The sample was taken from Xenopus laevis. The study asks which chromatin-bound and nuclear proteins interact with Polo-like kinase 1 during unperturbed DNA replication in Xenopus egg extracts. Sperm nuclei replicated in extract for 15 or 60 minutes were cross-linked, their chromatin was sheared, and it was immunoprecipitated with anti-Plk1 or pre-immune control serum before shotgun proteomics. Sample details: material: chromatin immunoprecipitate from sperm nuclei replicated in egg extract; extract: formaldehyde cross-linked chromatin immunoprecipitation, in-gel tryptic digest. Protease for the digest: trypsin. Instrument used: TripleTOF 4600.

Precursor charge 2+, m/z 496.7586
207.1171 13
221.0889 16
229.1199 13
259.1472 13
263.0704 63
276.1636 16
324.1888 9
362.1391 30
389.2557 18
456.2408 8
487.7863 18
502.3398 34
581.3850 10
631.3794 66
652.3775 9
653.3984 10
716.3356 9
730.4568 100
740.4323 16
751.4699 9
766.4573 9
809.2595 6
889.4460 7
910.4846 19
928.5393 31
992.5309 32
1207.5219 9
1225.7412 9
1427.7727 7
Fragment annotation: 276.1636 y2+ | 389.2557 y3+ | 502.3398 y4+ | 631.3794 y5+ | 730.4568 y6+ | 263.0704 b2+ | 362.1391 b3+ | 229.1199 internal VE
Peptide candidates:
1) DM[Oxidation]VEIITR	99%
Modifications: oxidation on M2
Explained intensity: 55%
Neutral mass: 991.503 Da